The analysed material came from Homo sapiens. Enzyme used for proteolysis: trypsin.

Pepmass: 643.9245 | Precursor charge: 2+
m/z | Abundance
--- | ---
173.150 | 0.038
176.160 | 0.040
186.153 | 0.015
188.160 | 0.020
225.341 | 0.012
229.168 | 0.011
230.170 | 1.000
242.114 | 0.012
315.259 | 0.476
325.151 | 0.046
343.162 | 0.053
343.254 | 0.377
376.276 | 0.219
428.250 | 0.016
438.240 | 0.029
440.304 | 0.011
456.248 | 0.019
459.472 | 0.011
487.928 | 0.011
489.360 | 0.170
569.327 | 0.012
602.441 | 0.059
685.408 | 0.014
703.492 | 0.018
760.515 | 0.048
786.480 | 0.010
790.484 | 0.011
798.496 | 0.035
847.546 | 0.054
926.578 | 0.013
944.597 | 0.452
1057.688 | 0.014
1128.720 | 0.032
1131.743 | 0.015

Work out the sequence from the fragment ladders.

The precursor is at m/z 643.9245, its charge is 2+, and its neutral mass is 1285.834 Da.

y series from the C-terminal end, starting value H2O + H+ (19.018):
y1 376.276: +357.258 = K(+229.16)
y2 489.360: +113.084 = L/I
y3 602.441: +113.081 = L/I
y4 703.492: +101.051 = T
y5 760.515: +57.023 = G
y6 847.546: +87.031 = S
y7 944.597: +97.051 = P
The whole peptide (MH+) lies 342.24 above the last y ion, matching L/I with the terminal +229.16

Start at 1.007 (a proton) and follow the b series from the N-terminus:
b1 343.254: +342.247 = L/I with the terminal +229.16
b2 440.304: +97.050 = P
b(n) 685.408: +245.104 = an unresolved gap
b(n) 798.496: +113.088 = L/I
Remaining mass between the last b ion and MH+ - H2O: 470.34 = a gap that could be K(+229.16) + L/I

The peptide that matches is [TMT6plex]-IPSGTILK[TMT6plex], with a calculated mass of 1285.838 Da. Note that the steps do not separate L from I.

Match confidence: very high, 99%
Peaks accounted for:
  230.170 intact tag
  242.114 int. PSG
  315.259 a(1)
  343.162 int. PSGT
  343.254 b(1)
  376.276 y(1)
  440.304 b(2)
  456.248 int. PSGTI
  489.360 y(2)
  569.327 int. PSGTIL
  602.441 y(3)
  685.408 b(5)
  703.492 y(4)
  760.515 y(5)
  798.496 b(6)
  847.546 y(6)
  944.597 y(7)